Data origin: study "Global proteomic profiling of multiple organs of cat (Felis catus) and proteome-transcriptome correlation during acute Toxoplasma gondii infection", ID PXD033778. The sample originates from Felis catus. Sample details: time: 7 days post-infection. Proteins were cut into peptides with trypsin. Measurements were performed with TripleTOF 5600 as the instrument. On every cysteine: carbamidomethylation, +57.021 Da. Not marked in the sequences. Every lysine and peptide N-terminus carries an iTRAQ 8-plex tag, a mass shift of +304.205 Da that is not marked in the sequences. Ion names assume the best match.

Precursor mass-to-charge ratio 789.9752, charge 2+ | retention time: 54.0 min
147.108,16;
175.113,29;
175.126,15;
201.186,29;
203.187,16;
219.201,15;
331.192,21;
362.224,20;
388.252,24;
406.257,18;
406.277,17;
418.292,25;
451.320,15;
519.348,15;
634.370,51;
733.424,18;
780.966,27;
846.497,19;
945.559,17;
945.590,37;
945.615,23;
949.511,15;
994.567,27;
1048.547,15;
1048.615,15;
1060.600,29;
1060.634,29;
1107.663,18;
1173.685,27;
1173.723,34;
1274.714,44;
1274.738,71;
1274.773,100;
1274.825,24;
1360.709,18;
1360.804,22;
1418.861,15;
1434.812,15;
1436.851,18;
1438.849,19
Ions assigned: 945.590 y8, 1060.600 y9 +D, 1173.685 y10 +L, 406.257 b1 +T, 519.348 b2 +L, 634.370 b3 +D, 994.567 b6 +VFN, 780.966 precursor-H2O 2+
Sequences that fit: {"TLDVFNIILAR": "90%"}
Modifications: only the fixed ones; Calculated mass: 1577.9448 Da; Mass error: -5.7 ppm; Intensity explained: 23%; Bond coverage: 4 of 10; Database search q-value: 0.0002; Protein: Vacuolar protein sorting 13 homolog C (VPS13C, A0ABI7ZRU8); Residues: 413-423; Organism: Felis catus